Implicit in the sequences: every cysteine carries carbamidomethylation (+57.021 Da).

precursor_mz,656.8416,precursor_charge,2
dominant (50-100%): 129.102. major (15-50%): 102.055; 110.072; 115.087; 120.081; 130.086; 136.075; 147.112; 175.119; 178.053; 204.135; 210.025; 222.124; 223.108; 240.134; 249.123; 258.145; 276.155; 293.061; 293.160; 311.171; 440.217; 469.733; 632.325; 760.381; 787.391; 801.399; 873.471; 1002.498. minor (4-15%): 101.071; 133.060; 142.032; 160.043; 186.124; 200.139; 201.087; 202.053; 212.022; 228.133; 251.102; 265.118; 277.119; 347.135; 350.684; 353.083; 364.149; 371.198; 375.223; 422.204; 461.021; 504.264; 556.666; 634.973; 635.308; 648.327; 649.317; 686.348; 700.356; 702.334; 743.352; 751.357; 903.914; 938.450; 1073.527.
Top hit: [-17.0265]-QKAELQQEVEK [near certain]
Elemental formula: C56H93N15O21
Calculated monoisotopic mass: 1311.6670 Da
Mass error: +1.2 ppm
Taxon: Homo sapiens
Neutral mass: 1311.669 Da
Residues whose order the peaks leave open: Q1-K2
Marked peaks: y1 at 147.11; y2 at 276.16; y3 at 375.22; y4 at 504.26; y5 at 632.33; y6 at 760.38; y7 at 873.47; y8 at 1002.50; b2 at 240.13; b3 at 311.17; b4 at 440.22; b8 at 938.45; b8²⁺ at 469.73; y1-H2O at 129.10; y1-NH3 at 130.09; y2-H2O at 258.15; y6-NH3 at 743.35; b2-H2O at 222.12; b2-NH3 at 223.11; b3-H2O at 293.16; b4-H2O at 422.20; parent-NH3²⁺ at 648.33; immonium Q at 101.07; immonium E at 102.06

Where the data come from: The sample was sourced from Homo sapiens. Conditions of this sample: strain: primary erythroid progenitor (CFU-E) cells; material: whole cell lysate; clinical group: healthy donor; treatment: unstimulated, growth factor deprived; method: label-free LC-MS/MS, Q Exactive. The protein sample was treated with trypsin for digestion. Note that fragmentation was by HCD.